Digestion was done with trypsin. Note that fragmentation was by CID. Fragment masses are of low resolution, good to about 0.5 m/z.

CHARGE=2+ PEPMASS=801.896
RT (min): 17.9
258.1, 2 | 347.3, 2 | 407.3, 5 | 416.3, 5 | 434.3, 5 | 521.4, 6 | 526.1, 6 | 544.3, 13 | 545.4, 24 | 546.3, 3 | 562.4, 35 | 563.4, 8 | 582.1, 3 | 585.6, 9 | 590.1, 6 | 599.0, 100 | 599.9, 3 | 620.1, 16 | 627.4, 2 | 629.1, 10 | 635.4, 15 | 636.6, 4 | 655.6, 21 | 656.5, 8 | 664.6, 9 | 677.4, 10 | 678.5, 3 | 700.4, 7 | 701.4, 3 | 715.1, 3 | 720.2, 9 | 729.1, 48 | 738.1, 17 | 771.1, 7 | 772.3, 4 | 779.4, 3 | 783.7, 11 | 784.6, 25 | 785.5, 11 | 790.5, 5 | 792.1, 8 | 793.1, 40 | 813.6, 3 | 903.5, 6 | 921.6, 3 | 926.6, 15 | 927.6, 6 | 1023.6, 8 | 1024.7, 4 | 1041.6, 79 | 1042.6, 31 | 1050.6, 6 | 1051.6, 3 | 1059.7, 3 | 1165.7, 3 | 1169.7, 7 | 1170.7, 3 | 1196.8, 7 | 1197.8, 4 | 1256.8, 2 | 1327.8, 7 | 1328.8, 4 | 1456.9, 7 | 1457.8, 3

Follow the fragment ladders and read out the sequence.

The precursor sits at m/z 801.896 with charge 2+, so the neutral mass is 1601.777 Da.

y series, read from the C-terminus, beginning at water plus a proton (19.018):
y(n) 347.3: +328.3 = a gap of unknown composition
y(n) 434.3: +87.0 = S
y(n) 562.4: +128.1 = K/Q
y(n) 677.4: +115.0 = D
y(n) 790.5: +113.1 = L/I
y(n) 903.5: +113.0 = L/I
y(n) 1059.7: +156.2 = R
y(n) 1196.8: +137.1 = H
Beyond the last y ion, up to the whole peptide (MH+): 406.0 = a gap of unknown composition

b ladder, starting at 1.007 for a proton, read from the N-terminus:
b(n) 407.3: +406.3 = a gap of unknown composition
b(n) 544.3: +137.0 = H
b(n) 700.4: +156.1 = R
b(n) 813.6: +113.2 = L/I
b(n) 926.6: +113.0 = L/I
b(n) 1041.6: +115.0 = D
b(n) 1169.7: +128.1 = K/Q
b(n) 1256.8: +87.1 = S
b(n) 1327.8: +71.0 = A
The whole peptide (MH+ - H2O) lies 257.0 above the last b ion, matching a mass that would fit A + W, or C(+57.02) + P, or E + K/Q, or R + T

Putting the steps together: [gap 406.3]HRLLD(K/Q)SA[gap 257.0]. This is not a full sequence. Leu and Ile weigh the same, so both are written L.

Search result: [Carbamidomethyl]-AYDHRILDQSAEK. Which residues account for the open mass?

406.3: [Carbamidomethyl]-AYD, 406.149 by calculation
257.0: EK, 257.138 by calculation
Whole peptide: calculated 1601.780 Da, measured 1601.777.

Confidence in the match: strong
Peak annotations: 347.3: y3 | 407.3: b3 | 416.3: y4-18 | 434.3: y4 | 544.3: b4 | 545.4: y5-17 | 546.3: y5-17 M+1 | 562.4: y5 | 563.4: y5 M+1 | 585.6: b9(2+) | 599.0: y10(2+) | 620.1: b10-18(2+) | 629.1: b10(2+) | 655.6: b11-18(2+) | 664.6: b11(2+) | 677.4: y6 | 678.5: y6 M+1 | 700.4: b5 | 701.4: b5 M+1 | 720.2: b12-18(2+) | 729.1: b12(2+) or y12-18(2+) | 738.1: y12(2+) | 790.5: y7 | 793.1: precursor-18(2+) | 813.6: b6 | 903.5: y8 | 926.6: b7 | 927.6: b7 M+1 | 1023.6: b8-18 | 1041.6: b8 | 1042.6: b8 M+1 | 1059.7: y9 | 1169.7: b9 | 1170.7: b9 M+1 | 1196.8: y10 | 1197.8: y10 M+1 | 1256.8: b10 | 1327.8: b11 | 1328.8: b11 M+1